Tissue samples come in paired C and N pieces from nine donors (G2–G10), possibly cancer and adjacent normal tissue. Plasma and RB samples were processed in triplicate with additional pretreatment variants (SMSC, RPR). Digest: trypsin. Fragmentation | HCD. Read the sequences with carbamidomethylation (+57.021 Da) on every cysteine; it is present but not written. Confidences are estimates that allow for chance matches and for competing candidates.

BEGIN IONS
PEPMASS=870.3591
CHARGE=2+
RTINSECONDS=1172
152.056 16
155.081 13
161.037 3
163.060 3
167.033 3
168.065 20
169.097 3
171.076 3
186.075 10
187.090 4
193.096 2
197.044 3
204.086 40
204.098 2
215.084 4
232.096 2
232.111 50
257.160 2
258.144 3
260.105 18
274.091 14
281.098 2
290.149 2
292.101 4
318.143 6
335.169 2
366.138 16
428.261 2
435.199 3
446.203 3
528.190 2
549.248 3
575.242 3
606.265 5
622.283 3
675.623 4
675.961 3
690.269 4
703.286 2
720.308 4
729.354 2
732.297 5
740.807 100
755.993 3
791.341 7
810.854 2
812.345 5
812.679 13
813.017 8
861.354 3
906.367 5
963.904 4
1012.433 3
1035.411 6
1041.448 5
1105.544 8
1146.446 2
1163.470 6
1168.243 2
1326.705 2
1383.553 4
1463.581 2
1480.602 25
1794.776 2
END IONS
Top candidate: CVPGYQEDANGNCQK (prob. 0.99)
PTMs: only the fixed ones
Molecular formula: C69H106N22O27S2
Error: -0.2 ppm
Share of listed intensity explained: 55%
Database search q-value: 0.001
Observed mass: 1738.704 Da
Specificity: one end was not made by the enzyme
Ion assignments:
y3	435.199
y4	549.248
y5	606.265
y6	720.308
y7	791.341
y8	906.367
y9	1035.411
y10	1163.470
y12	1383.553
y13	1480.602
y13^2+	740.807
b2	260.105
y2-18	257.160
y2-17	258.144
y6-17	703.286
y10-17	1146.446
y13-17	1463.581
y13-17^2+	732.297
a2	232.111
prec-18^2+	861.354
internal PG	155.081
internal PGY	318.143
internal PGYQ	446.203
internal PGYQE	575.242
internal PGYQED	690.269